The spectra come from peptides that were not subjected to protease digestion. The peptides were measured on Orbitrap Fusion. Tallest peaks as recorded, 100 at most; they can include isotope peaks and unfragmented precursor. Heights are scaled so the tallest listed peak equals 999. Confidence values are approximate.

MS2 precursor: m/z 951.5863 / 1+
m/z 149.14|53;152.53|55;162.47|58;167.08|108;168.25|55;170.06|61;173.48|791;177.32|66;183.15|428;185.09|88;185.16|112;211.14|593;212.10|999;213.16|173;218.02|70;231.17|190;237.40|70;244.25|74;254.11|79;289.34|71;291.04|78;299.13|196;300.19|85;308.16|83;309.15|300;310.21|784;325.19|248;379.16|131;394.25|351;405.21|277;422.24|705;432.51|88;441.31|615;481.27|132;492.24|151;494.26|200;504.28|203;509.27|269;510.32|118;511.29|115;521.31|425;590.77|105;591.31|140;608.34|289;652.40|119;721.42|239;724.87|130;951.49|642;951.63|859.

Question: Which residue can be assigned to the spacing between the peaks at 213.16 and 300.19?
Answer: With a residue mass of 87.03, serine (S) matches the gap of 87.03.

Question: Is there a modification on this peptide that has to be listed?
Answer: None.

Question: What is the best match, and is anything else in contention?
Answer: {"VLSPNPLVL": "99%"}

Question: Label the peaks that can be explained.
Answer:
* 185.16 = a2
* 213.16 = b2
* 231.17 = y2
* 299.13 = internal SPN
* 300.19 = b3
* 309.15 = internal PNP
* 310.21 = internal PLV
* 325.19 = internal NPL
* 422.24 = internal PNPL
* 441.31 = y4
* 494.26 = b5-NH3
* 511.29 = b5
* 521.31 = internal PNPLV
* 591.31 = b6-NH3
* 608.34 = b6
* 652.40 = y6
* 721.42 = b7

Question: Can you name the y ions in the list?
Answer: y2, y4 and y6.

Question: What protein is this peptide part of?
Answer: Squalene monooxygenase (SQLE, Q14534), residues 511 to 519.